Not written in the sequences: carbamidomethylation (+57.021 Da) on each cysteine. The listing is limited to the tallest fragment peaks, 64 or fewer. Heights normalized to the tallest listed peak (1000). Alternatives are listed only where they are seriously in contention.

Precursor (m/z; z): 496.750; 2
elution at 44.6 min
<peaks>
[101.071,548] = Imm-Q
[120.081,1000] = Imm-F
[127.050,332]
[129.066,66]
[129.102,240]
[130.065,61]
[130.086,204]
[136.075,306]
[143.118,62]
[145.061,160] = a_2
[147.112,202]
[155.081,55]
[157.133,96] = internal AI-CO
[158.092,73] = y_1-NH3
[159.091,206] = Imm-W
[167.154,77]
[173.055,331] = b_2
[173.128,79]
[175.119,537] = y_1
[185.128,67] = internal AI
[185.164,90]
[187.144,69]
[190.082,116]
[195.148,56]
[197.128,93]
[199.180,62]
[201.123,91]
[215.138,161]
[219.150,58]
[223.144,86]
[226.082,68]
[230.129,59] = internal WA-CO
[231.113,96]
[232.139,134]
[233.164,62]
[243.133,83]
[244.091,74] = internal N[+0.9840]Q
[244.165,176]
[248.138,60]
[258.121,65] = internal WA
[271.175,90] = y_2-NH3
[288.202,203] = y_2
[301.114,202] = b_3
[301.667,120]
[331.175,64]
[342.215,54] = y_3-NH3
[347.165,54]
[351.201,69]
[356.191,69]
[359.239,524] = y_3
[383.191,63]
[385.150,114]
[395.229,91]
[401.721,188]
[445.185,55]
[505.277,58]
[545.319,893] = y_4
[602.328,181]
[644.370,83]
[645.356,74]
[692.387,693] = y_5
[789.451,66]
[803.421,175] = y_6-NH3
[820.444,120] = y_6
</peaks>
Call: GN[+0.9840]QFWAIR
Confidence: 0.98
Modifications: deamidation on N2
Formula: C46H65N13O12
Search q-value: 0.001
Protein match: Stromelysin-1 (MMP3, P08254)
Location: 357-364

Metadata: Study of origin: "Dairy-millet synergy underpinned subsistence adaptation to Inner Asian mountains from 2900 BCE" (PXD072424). The specimen is from Homo sapiens. Sample conditions: material: dental calculus; extract: EDTA demineralization, FASP tryptic digest. Peptides were produced with trypsin as the protease. What were the spectra measured on? Q Exactive HF.